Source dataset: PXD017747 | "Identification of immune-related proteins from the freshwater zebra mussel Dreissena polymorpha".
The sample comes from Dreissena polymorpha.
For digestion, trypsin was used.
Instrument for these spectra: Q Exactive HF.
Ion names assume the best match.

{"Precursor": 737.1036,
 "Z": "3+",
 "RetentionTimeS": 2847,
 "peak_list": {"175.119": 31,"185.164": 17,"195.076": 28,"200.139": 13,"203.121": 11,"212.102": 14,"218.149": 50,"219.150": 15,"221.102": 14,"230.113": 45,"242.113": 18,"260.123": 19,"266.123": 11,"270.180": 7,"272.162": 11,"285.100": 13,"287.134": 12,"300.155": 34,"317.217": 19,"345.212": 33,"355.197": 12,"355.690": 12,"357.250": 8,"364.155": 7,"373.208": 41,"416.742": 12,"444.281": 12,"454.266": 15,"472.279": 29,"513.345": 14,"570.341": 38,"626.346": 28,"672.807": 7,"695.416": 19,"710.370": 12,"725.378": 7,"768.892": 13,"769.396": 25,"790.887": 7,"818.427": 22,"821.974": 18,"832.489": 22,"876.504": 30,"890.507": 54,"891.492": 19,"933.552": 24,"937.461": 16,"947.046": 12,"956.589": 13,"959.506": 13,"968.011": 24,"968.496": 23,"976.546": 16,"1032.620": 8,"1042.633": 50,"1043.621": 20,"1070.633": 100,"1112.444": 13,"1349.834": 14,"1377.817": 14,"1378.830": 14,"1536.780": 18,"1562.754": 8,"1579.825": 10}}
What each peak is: 1070.633 (b9), 890.507 (b16 2+), 1042.633 (a9), 218.149 (y2), 570.341 (y11 2+), 317.217 (y3), 695.416 (y7), 821.974 (b15 2+), 1349.834 (a12), 1378.830 (b12 isotope), 1377.817 (b12), 200.139 (y2-H2O), 956.589 (b8), 947.046 (b17 2+), 416.742 (y8 2+), 266.123 (HGA internal)
Peptide call: ILIRPIYSNPPIHGAHIVAK [fairly high]
Formula: C104H169N29O24
Monoisotopic mass: 2208.2895 Da
Precursor mass error: -0.3 ppm
Cleavages seen: 8 of 19
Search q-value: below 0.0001
Species: Dreissena polymorpha
Stretches of unproven order: I1-S8, P10-I12, G14-A15, A19-K20